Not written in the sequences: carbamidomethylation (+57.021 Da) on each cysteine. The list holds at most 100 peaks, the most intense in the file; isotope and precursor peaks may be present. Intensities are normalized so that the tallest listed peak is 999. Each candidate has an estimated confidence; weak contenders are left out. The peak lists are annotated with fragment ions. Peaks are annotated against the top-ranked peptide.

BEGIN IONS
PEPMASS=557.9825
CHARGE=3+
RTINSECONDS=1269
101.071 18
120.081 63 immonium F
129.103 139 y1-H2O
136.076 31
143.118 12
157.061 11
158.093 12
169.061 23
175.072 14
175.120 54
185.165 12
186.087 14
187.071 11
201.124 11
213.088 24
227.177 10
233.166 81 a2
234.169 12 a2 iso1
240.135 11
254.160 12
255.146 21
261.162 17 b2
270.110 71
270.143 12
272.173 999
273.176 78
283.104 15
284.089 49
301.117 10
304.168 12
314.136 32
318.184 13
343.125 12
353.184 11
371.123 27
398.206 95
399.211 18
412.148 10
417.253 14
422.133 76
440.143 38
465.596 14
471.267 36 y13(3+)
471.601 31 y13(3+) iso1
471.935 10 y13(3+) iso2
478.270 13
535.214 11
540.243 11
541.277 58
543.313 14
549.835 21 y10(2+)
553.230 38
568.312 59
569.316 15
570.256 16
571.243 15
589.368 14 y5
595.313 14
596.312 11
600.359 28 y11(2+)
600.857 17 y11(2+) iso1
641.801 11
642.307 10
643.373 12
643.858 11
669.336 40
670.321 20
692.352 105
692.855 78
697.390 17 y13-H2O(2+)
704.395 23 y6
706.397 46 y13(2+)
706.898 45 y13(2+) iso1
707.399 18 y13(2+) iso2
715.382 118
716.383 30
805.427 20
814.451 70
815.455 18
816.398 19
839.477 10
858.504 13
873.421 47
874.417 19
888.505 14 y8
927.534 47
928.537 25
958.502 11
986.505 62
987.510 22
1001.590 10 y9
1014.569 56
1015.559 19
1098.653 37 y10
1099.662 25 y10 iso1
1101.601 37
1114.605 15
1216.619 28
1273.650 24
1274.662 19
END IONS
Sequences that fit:
1) LFPDTPLALDAN[+0.9840]KKK | possible

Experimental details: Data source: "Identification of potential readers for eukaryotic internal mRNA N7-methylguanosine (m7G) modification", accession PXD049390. The sample material stems from Homo sapiens. The study looks for proteins that preferentially bind internal N7-methylguanosine (m7G) in mRNA. Biotinylated in vitro transcribed RNA probes carrying unmodified G or m7G were incubated with HepG2 cell lysate, and the streptavidin pull-downs were analysed by gel-fractionated protein mass spectrometry, one sample per probe split into 10 gel bands. Conditions of this sample: strain: HepG2; material: cell lysate; extract: biotinylated RNA probe streptavidin pull-down; fraction: gel band 03. Cleavage enzyme: trypsin. The measurements were made on Orbitrap Fusion Lumos.